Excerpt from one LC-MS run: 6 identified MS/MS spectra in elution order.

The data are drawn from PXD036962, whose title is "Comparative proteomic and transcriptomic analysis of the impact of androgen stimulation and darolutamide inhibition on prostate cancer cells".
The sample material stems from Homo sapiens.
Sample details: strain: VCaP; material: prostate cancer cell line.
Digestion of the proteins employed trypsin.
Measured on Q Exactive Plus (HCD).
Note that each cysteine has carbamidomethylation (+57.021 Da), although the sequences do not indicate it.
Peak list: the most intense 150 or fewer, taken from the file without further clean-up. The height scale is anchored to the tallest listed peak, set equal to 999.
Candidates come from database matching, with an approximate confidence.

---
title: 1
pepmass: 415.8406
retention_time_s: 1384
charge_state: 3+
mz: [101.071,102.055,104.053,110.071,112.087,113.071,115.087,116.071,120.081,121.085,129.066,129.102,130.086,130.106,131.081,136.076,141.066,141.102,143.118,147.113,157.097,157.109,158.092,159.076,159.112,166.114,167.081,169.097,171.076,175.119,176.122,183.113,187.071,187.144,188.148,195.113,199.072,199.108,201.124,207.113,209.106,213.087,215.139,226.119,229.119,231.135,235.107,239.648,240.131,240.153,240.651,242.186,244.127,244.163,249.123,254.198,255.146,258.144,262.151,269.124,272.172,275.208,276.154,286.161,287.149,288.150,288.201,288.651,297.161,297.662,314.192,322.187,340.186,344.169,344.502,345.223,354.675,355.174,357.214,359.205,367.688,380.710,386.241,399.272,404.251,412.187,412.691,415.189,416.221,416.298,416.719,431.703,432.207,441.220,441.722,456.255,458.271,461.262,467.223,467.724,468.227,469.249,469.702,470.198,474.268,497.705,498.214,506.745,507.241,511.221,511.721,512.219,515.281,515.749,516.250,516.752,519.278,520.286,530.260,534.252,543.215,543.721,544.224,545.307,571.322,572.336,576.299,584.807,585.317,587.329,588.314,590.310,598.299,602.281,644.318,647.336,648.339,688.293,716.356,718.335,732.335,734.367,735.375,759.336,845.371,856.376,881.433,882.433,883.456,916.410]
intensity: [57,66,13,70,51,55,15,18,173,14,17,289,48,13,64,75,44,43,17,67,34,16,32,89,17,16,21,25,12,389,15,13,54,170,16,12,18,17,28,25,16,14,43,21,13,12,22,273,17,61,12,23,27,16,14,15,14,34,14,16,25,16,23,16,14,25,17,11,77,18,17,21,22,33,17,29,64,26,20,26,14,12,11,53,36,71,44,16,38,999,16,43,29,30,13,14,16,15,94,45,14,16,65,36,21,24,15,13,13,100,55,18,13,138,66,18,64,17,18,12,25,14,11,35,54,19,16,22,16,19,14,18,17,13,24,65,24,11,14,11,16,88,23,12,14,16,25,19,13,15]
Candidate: GTM[+15.9949]DDDDFRR at M+2
Conf.: 0.99
Runners-up: none in contention
Calculated mass: 1242.4935 Da | Bonds covered: 8 of 9 | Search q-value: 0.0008 | Precursor neutral mass: 1244.500 Da (M+2 peak)
Ions assigned:
y1	175.119
y2++	166.114
y3++	239.648
y4++	297.161
y5++	354.675
y6++	412.187
y7++	469.702
y8++	543.215
b2	159.076
y1-H2O	157.109
y1-NH3	158.092
y2-NH3	314.192
y3-NH3	461.262
y3-NH3++	231.135
y8-CH4SO++	511.221
b2-H2O	141.066
a2	131.081
imm. M	104.053
imm. R-NH3	112.087
imm. F	120.081
imm. F M+1	121.085
y1 M+1	176.122
y4++ M+1	297.662
y5++ M+1	355.174
y6++ M+1	412.691
y8-CH4SO++ M+1	511.721
y8-CH4SO++ M+2	512.219
y8++ M+1	543.721
y8++ M+2	544.224

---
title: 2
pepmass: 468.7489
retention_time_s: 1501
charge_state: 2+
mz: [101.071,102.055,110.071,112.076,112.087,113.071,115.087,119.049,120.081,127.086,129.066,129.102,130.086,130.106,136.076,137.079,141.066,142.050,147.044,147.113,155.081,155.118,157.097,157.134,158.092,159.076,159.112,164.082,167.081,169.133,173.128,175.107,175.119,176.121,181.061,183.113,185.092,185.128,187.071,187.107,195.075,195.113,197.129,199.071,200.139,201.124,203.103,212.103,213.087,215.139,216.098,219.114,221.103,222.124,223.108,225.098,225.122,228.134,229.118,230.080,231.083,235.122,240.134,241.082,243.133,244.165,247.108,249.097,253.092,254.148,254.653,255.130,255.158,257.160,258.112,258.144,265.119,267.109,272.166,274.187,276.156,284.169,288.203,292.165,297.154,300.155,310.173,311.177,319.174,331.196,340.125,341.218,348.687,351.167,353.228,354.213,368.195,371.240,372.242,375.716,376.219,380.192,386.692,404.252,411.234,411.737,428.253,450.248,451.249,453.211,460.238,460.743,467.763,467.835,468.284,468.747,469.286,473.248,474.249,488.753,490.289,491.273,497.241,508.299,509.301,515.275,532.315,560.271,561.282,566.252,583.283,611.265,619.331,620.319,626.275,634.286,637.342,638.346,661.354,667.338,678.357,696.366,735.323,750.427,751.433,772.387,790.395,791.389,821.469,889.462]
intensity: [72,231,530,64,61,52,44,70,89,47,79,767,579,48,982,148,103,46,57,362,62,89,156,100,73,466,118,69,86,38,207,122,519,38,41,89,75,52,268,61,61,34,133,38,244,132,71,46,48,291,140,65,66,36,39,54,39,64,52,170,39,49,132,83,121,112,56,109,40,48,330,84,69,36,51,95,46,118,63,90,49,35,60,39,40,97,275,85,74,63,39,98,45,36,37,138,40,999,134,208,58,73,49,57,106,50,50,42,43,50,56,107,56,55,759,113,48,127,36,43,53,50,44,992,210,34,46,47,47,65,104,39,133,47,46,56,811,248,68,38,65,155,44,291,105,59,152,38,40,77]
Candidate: N[+0.9840]AIEHPVR
Conf.: 0.99
Runners-up: none in contention
Calculated mass: 935.4825 Da | Precursor error: +0.8 ppm | Bonds covered: 7 of 7 | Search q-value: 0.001 | Precursor neutral mass: 935.483 Da
Ions assigned:
y1	175.119
y2	274.187
y3	371.240
y4	508.299
y4++	254.653
y5	637.342
y5++	319.174
y6	750.427
y6++	375.716
y7	821.469
y7++	411.234
b2	187.071
b3	300.155
b5	566.252
y1-NH3	158.092
y2-NH3	257.160
y3-H2O	353.228
y3-NH3	354.213
y4-H2O	490.289
y4-NH3	491.273
y5-H2O	619.331
y5-NH3	620.319
y5-H2O++	310.173
a2	159.076
prec-NH3++	460.238
prec++	468.747
internal AI-CO	157.134
internal PV-CO	169.133
internal AI	185.128
internal PV	197.129
internal IE-CO	215.139
internal IE-H2O	225.122
internal IE	243.133
internal EH-H2O	249.097
internal EH	267.109
internal IEH	380.192
imm. E	102.055
imm. H	110.071
imm. R-NH3	112.087
y1 M+1	176.121
y3 M+1	372.242
y6++ M+1	376.219
y7++ M+1	411.737
y4 M+1	509.301
y5 M+1	638.346
y6 M+1	751.433

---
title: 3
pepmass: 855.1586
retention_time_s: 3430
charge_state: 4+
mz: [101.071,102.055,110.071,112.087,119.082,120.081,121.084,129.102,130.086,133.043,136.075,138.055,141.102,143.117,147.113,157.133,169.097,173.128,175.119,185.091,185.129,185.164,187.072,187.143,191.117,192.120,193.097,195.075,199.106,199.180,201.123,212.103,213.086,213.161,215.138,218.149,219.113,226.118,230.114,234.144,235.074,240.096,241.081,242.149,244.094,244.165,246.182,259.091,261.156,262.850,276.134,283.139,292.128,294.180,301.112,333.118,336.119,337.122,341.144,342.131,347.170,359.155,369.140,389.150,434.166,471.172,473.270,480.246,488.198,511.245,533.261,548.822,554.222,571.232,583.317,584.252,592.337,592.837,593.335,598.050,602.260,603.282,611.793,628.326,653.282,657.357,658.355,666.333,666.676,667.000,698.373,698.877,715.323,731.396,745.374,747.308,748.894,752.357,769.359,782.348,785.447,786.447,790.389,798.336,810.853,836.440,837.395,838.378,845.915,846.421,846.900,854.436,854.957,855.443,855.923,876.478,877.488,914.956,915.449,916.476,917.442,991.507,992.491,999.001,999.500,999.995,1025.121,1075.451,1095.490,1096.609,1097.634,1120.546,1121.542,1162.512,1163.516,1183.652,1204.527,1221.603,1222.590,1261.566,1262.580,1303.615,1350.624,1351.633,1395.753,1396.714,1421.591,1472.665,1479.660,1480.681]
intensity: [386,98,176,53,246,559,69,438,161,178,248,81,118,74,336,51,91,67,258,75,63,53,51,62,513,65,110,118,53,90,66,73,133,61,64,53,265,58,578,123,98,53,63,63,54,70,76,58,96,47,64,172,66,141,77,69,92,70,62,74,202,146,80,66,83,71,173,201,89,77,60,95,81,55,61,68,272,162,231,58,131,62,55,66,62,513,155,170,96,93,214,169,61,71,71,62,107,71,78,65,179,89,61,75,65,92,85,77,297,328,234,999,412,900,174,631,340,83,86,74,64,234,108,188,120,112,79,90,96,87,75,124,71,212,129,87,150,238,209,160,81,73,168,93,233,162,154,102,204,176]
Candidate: AFQYVETHGEVCPANW[+31.9898]TPDSPTIKPSPAASK
Conf.: 0.85
Runners-up: none in contention
Calculated mass: 3416.5983 Da | Precursor error: +2.0 ppm | Bonds covered: 16 of 30 | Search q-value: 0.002 | Precursor neutral mass: 3416.605 Da
Ions assigned:
y1	147.113
y2	234.144
y5	473.270
y7	657.357
y8	785.447
y11++	548.822
y12	1183.652
y12++	592.337
y14	1395.753
y14++	698.373
y15++	748.894
y17++	914.956
y19++	999.001
y19+++	666.333
y30++++	837.395
b2	219.113
b3	347.170
b10	1162.512
b11	1261.566
b12	1421.591
y1-H2O	129.102
y1-NH3	130.086
a2	191.117
internal AAS-H2O	212.103
internal AAS	230.114
internal PAN	283.139
internal EVC	389.150
internal NW[+31.9898]T	434.166
internal PANW[+31.9898]T	602.260
imm. Q	101.071
imm. E	102.055
imm. H	110.071
imm. F	120.081
imm. C(cam)	133.043
imm. Y	136.075
imm. F M+1	121.084
a2 M+1	192.120
y12++ M+1	592.837
y12++ M+2	593.335
y7 M+1	658.355
y14++ M+1	698.877
y8 M+1	786.447
y17++ M+1	915.449
y19++ M+1	999.500
y19++ M+2	999.995
b10 M+1	1163.516
b11 M+1	1262.580

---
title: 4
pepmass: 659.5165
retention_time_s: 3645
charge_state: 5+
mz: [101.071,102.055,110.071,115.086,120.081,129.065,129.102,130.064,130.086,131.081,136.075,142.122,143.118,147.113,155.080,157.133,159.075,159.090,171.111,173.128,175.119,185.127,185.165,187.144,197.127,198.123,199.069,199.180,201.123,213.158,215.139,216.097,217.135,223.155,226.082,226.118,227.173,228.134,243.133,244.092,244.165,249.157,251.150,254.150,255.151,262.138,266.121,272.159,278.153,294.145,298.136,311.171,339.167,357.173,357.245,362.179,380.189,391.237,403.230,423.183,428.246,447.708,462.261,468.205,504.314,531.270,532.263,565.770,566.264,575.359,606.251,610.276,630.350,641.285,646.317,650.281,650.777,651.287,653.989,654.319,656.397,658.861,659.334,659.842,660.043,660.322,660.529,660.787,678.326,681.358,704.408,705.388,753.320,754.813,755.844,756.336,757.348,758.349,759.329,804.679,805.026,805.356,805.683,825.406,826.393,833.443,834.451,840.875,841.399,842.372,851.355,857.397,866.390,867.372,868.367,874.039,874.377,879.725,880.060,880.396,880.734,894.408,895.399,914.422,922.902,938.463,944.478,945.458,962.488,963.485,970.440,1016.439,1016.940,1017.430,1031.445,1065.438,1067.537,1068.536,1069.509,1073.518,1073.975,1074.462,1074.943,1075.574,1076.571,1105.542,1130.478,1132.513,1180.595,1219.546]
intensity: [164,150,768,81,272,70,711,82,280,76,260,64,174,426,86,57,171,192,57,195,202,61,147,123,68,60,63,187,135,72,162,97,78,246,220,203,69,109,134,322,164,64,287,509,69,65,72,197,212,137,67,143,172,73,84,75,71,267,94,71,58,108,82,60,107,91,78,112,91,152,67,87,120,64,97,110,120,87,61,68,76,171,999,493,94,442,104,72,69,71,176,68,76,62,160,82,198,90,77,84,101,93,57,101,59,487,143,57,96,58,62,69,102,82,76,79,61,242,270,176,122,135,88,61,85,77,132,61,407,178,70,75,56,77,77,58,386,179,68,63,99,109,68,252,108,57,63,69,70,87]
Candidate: ASLLTGLPQHQN[+0.9840]GMYGLHQDVHHFNSFDK at M+1
Conf.: 0.85
Runners-up: ASLLTGLPQHQNGMYGLHQ[+0.9840]DVHHFNSFDK at M+1 [0.05]
Calculated mass: 3291.5520 Da | Bonds covered: 12 of 28 | Precursor neutral mass: 3292.546 Da (M+1 peak)
Ions assigned under the best match:
y1	147.113
y2	262.138
y5	610.276
y6	757.348
y7	894.408
y7++	447.708
y9++	565.770
y12++	755.844
y18++	1073.975
y20+++	804.679
y22+++	879.725
b2	159.075
b3	272.159
b7	656.397
y1-H2O	129.102
y1-NH3	130.086
b3-H2O	254.150
b16-H2O++	826.393
b20-NH3++	1073.518
a2	131.081
a3	244.165
imm. Q	101.071
imm. H	110.071
imm. F	120.081
imm. Y	136.075
b3-H2O M+1	255.151
y6 M+1	758.349
y22+++ M+1	880.060
y22+++ M+2	880.396
y22+++ M+3	880.734

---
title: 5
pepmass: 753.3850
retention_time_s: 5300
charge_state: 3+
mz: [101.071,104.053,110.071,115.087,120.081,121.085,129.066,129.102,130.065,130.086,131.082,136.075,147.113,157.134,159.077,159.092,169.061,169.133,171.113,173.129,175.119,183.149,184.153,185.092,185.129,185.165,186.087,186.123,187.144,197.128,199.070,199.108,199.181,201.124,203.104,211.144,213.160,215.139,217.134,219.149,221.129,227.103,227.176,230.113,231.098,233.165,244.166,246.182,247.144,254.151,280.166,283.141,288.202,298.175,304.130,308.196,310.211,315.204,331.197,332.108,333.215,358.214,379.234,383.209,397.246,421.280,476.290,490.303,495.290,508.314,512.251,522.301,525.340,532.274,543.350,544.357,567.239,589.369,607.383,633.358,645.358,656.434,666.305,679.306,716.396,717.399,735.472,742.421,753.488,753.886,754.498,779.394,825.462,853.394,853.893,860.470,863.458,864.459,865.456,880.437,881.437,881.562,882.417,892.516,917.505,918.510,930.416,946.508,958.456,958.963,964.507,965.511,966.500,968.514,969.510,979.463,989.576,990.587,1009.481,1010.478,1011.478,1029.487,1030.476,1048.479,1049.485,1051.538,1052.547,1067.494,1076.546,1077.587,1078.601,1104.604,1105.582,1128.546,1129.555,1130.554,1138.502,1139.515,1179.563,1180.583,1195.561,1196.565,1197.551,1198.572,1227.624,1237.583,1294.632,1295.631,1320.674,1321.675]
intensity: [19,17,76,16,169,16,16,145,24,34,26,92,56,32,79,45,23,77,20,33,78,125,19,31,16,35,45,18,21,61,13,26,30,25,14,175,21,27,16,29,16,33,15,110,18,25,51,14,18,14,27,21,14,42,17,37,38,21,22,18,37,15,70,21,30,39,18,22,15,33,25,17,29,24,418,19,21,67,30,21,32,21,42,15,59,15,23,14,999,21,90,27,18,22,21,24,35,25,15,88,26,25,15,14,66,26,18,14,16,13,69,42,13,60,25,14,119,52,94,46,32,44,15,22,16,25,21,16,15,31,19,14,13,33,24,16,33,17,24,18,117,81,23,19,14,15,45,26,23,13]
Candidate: DGKPPYSYASLITFAINSSPK at M+2
Conf.: 0.90
Runners-up: none in contention
Calculated mass: 2255.1474 Da | Bonds covered: 10 of 20 | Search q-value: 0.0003 | Precursor neutral mass: 2257.133 Da (M+2 peak)
Ions assigned:
y1	147.113
y2	244.166
y3	331.197
y5	532.274
y6	645.358
y7	716.396
y8	863.458
y9	964.507
y10	1077.587
b9	979.463
b11	1179.563
y1-H2O	129.102
y1-NH3	130.086
y9-H2O	946.508
b3-H2O	283.141
b10-H2O	1048.479
imm. F	120.081
imm. Y	136.075
imm. F M+1	121.085
y7 M+1	717.399
y8 M+1	864.459
y8 M+2	865.456
y9 M+1	965.511
b10-H2O M+1	1049.485

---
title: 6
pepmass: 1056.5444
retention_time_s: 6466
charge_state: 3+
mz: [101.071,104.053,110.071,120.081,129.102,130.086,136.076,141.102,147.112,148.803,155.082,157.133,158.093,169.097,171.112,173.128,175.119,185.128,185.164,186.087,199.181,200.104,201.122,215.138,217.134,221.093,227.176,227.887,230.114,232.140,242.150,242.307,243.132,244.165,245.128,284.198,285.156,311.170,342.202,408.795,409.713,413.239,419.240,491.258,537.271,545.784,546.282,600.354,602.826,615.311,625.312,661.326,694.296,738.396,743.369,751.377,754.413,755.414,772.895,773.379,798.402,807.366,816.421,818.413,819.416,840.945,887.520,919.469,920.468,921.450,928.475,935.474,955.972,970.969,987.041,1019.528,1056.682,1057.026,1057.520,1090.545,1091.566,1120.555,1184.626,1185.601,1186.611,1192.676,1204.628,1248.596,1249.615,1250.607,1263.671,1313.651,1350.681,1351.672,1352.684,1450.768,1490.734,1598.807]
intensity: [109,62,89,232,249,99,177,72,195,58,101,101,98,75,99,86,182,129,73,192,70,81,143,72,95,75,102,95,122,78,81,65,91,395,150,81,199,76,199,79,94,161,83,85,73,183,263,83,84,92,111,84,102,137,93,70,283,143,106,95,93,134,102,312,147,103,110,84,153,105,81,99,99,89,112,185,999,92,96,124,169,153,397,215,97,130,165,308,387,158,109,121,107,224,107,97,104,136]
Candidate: EQNGHQLLVALVGDSLLEPFWPM[+15.9949]GTGIAR at M+3
Conf.: 0.85
Runners-up: none in contention
Calculated mass: 3163.6125 Da | Bonds covered: 9 of 28 | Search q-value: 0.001 | Precursor neutral mass: 3166.611 Da (M+3 peak)
Ions assigned:
y1	175.119
y8	818.413
y8++	409.713
y11	1248.596
y13	1490.734
b6	694.296
b7	807.366
b8	920.468
b9	1019.528
b10	1090.545
b10++	545.784
y1-NH3	158.093
y8-CH4SO	754.413
y12-CH4SO	1313.651
b10-NH3++	537.271
b15-NH3++	772.895
a2	230.114
internal GIA	242.150
internal LVA	284.198
imm. Q	101.071
imm. M	104.053
imm. H	110.071
imm. F	120.081
b10++ M+1	546.282
y8-CH4SO M+1	755.414
y8 M+1	819.416